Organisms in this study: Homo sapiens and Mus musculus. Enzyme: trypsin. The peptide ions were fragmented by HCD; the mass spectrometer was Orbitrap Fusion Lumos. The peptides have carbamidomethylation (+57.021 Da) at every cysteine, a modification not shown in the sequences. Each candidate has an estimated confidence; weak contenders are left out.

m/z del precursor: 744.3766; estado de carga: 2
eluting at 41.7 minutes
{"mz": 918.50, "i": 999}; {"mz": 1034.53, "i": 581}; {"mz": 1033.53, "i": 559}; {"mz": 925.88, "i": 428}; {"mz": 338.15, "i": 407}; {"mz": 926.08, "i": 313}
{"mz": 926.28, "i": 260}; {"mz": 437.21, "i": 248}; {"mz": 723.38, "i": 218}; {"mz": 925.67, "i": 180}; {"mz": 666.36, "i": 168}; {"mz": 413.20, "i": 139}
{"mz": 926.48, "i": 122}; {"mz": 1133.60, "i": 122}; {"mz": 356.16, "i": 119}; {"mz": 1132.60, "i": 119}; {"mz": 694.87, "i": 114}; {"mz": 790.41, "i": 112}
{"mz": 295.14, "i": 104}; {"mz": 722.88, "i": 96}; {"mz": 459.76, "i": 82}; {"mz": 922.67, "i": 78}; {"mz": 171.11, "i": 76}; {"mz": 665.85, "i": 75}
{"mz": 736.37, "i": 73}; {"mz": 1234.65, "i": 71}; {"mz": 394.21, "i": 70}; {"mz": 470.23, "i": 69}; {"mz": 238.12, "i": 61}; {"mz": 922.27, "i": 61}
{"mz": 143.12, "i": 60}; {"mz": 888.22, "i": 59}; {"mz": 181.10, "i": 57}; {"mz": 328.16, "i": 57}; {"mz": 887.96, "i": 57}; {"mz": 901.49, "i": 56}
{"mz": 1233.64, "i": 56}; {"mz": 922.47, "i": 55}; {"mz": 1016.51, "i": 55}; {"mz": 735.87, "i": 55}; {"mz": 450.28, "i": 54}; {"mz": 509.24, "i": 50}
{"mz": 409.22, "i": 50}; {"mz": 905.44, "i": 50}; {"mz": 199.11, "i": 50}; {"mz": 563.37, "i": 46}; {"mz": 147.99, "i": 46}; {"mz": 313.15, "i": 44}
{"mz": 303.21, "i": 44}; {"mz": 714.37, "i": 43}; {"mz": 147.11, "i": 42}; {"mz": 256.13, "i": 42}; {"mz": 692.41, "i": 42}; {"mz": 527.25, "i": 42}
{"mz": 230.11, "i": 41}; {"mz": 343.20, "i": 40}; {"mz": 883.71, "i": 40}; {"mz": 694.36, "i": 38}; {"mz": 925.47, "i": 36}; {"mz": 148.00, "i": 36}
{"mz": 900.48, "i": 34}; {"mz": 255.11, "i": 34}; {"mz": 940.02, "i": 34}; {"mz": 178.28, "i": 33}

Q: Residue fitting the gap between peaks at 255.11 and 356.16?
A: Taking the difference yields 101.05, in agreement with threonine (T), residue mass 101.05.

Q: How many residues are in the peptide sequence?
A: Number of residues: 13.

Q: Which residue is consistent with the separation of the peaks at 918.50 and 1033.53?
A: The match is aspartate (D): gap 115.03, residue mass 115.03.

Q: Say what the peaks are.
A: y1 at 147.11 | y2 at 303.21 | y3 at 450.28 | y4 at 563.37 | y5 at 692.41 | y7 at 918.50 | y7(2+) at 459.76 | y8 at 1033.53 | y9 at 1132.60 | y10 at 1233.64 | y11(2+) at 665.85 | y12(2+) at 694.36 | b3 at 255.11 | b4 at 356.16 | y7-NH3 at 901.49 | y8-NH3 at 1016.51 | b4-H2O at 338.15 | b5-H2O at 437.21 | a4 at 328.16 | precursor-NH3(2+) at 735.87 | internal PT-CO at 171.11 | internal PT-H2O at 181.10 | internal PT at 199.11 | internal GPT-H2O at 238.12 | internal GPT at 256.13 | internal PTVD at 413.20 | precursor-NH3(2+)+i at 736.37 | y8+i at 1034.53 | y9+i at 1133.60 | y10+i at 1234.65

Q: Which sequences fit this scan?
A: (carb)-GGPTVDPEELFRK, strong, 85%

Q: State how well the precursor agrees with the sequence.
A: theoretical_mz=744.3781; error=-2.0 ppm.